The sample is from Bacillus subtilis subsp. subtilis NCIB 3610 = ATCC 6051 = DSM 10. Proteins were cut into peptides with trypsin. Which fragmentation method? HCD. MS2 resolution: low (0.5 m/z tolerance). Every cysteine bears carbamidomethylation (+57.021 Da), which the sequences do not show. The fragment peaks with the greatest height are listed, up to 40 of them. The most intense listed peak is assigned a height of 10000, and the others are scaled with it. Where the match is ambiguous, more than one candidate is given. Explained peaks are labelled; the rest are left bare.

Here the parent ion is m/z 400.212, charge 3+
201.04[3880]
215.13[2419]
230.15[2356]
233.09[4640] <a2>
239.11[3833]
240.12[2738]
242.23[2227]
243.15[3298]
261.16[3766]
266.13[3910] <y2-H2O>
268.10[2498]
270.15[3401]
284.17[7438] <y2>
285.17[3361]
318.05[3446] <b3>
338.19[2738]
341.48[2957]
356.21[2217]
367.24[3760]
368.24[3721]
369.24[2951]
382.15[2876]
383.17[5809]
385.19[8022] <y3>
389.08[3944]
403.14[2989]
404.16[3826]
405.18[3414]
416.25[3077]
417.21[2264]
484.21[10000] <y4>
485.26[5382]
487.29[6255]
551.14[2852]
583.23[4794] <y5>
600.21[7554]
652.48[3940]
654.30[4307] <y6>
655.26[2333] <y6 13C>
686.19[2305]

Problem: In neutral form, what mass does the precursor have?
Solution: 1197.614 Da, which is the difference m/z − 1.00728 multiplied by 3.

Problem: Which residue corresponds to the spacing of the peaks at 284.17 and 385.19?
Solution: That is a gap of 101.02, so it matches threonine (T) (residue mass 101.05).

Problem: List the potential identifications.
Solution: MEGVQAVVTHK
Posterior probability: 99%
Not ruled out: none

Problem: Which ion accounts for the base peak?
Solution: The m/z 484.21 peak is y4, meaning the last 4 residues (VTHK), charge 1+.